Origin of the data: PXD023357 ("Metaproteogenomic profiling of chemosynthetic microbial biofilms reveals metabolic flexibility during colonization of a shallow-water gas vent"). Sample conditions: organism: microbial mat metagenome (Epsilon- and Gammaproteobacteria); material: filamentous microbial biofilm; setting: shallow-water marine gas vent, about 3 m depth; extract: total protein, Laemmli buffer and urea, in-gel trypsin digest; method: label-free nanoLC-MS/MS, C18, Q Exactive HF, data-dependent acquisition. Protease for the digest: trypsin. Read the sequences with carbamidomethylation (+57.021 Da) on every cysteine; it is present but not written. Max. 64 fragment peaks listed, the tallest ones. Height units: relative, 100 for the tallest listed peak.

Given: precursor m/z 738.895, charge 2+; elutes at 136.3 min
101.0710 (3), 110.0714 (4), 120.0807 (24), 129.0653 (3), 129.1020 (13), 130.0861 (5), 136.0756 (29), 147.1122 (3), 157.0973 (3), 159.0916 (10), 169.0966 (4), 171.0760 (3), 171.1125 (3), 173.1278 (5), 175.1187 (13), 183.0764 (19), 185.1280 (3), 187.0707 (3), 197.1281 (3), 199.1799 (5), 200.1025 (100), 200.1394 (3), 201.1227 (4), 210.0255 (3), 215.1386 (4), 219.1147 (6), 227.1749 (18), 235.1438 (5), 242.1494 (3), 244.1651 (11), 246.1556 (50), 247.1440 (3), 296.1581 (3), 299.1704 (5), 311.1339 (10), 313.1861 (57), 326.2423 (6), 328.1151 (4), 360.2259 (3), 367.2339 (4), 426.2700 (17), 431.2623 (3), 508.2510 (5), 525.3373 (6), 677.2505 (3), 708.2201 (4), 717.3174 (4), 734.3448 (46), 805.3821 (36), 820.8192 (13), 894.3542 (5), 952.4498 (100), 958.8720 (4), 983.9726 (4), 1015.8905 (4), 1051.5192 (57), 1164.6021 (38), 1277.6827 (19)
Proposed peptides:
* AQILVFAPEFDAR [confident]
PTMs: none | Molecular formula: C69H105N17O19 | Bond coverage: 9 of 12 | Measured neutral mass: 1475.775 Da | Order taken from the database: A1-Q2, P8-E9, F10-D11
Annotated peaks:
immonium Q	101.0710
immonium F	120.0807
int. AP	169.0966
y1	175.1187
b2-NH3	183.0764
int. DA	187.0707
int. IL-CO	199.1799
b2	200.1025
int. IL	227.1749
int. QI	242.1494
y2	246.1556
int. VF	247.1440
b3-NH3	296.1581
b3	313.1861
int. ILV	326.2423
int. LVF	360.2259
b4	426.2700
int. LVFA	431.2623
y4	508.2510
b5	525.3373
y6-NH3	717.3174
y6	734.3448
y7	805.3821
y8	952.4498
y9	1051.5192
y10	1164.6021
y11	1277.6827